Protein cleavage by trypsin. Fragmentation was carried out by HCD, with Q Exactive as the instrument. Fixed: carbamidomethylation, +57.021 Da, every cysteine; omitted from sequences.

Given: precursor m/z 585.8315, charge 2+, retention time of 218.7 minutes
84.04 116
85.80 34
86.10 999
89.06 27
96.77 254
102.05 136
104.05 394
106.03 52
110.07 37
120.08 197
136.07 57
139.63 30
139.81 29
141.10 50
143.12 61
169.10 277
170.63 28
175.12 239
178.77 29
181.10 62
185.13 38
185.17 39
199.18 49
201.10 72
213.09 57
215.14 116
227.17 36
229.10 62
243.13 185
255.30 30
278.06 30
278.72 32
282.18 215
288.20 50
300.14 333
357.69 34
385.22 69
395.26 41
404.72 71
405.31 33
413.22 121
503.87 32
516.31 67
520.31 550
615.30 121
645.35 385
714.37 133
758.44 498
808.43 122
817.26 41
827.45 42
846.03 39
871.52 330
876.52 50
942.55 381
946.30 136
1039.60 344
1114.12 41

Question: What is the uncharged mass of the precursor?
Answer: 1169.648 Da, i.e. (m/z − 1.00728) × 2.

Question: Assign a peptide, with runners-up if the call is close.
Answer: MPALLEVLER (confidence 99%)

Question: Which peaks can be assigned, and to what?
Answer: imm E-H2O at 84.04, imm L/I at 86.10, imm E at 102.05, imm M at 104.05, internal PA-CO at 141.10, internal PA at 169.10, y1 at 175.12, internal AL at 185.13, internal LL-CO at 199.18, a2 at 201.10, internal LE-CO at 215.14, internal LL at 227.17, b2 at 229.10, internal LE at 243.13, internal PAL at 282.18, b3 at 300.14, a4 at 385.22, internal PALL at 395.26, b4 at 413.22, y4 at 516.31, y9^2 at 520.31, y5 at 645.35, y6 at 758.44, y7 at 871.52, y8 at 942.55, y9 at 1039.60